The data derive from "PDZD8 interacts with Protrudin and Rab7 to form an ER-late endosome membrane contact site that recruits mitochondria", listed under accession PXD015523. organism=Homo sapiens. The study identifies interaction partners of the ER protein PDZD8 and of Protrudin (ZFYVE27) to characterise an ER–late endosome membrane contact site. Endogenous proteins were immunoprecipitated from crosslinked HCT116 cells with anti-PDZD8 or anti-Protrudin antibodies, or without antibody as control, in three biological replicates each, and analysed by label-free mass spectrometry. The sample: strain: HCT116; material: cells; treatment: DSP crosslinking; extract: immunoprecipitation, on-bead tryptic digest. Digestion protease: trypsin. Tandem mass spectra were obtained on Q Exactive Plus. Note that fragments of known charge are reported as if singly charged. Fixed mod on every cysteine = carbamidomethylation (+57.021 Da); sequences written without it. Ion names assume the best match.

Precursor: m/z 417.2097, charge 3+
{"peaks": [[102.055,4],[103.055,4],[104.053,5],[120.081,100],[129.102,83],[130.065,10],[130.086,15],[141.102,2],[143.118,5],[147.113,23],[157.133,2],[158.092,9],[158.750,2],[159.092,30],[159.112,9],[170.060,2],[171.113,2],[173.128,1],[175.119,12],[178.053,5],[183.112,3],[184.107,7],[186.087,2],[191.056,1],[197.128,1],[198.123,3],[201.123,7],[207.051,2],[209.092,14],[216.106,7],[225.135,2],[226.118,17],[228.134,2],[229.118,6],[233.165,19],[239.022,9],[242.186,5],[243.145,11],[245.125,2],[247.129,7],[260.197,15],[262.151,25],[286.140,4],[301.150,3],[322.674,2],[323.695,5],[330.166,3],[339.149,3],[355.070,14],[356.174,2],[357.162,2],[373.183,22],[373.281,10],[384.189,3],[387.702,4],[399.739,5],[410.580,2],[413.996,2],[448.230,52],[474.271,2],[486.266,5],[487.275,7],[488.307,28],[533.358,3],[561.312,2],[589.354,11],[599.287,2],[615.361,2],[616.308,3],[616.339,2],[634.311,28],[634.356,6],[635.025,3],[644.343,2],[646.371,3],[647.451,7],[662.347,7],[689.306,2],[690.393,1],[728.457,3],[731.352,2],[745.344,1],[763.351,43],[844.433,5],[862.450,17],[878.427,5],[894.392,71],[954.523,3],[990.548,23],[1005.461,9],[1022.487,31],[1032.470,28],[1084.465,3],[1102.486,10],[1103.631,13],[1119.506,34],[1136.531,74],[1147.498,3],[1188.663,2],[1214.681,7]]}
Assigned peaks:
- 175.119: y1 +R
- 262.151: y2 +S
- 448.230: y3 +W
- 634.311: y4 +W
- 763.351: y5 +E
- 894.392: y6 +M
- 1022.487: y7 +K
- 1136.531: y8 +N
- 228.134: b2 +IN
- 616.308: b5 +KME
- 158.092: y1-NH3
- 245.125: y2-NH3
- 216.106: y3-NH3++
- 745.344: y5-H2O
- 1005.461: y7-NH3
- 1119.506: y8-NH3
- 599.287: b5-NH3
- 102.055: imm(E)
- 104.053: imm(M)
- 159.092: imm(W)
Peptide: INKMEWWSR
How sure: confident
Modifications: none
Chemical formula: C57H84N16O14S
Mass error: -0.1 ppm
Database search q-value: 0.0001